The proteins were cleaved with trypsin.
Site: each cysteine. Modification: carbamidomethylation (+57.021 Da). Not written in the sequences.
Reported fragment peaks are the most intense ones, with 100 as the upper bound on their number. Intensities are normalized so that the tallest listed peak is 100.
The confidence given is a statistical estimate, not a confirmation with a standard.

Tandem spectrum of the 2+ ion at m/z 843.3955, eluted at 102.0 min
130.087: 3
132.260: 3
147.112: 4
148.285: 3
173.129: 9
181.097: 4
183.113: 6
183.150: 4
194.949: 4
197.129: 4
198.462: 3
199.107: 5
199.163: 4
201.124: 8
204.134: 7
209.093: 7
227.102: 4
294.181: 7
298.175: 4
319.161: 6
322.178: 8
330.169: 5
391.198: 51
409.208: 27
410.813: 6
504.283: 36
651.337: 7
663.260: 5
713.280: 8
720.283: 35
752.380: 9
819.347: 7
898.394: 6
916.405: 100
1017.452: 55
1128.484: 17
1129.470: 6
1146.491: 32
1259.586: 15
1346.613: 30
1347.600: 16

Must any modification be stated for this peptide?
Negative.

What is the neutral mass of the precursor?
The value is 1684.776 Da, the product of (m/z − 1.00728) and 2.

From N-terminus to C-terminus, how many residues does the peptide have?
Length: 16 residues.

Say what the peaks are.
916.41 = y9, 1017.45 = y10, 720.28 = y7, 1146.49 = y11, 1346.61 = y13, 409.21 = b4-H2O, 1128.48 = y11-H2O, 1259.59 = y12, 173.13 = int. IS-CO, 752.38 = b7-H2O, 201.12 = int. IS, 322.18 = b3-H2O, 204.13 = y2, 651.34 = b6-H2O, 819.35 = y8, 209.09 = b2-H2O, 1129.47 = y11-NH3, 183.11 = int. IS-H2O, 898.39 = y9-H2O, 319.16 = y3, 199.11 = a2, 663.26 = y6, 330.17 = int. SLE, 147.11 = y1, 227.10 = b2, 197.13 = int. PV, 298.18 = int. PIS, 130.09 = y1-NH3

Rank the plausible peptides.
EPISLETPVGNDDDGK (confident)

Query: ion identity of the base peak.
The peak at m/z 916.405 is the ion y9, which here means the last 9 residues (PVGNDDDGK), charge 1+.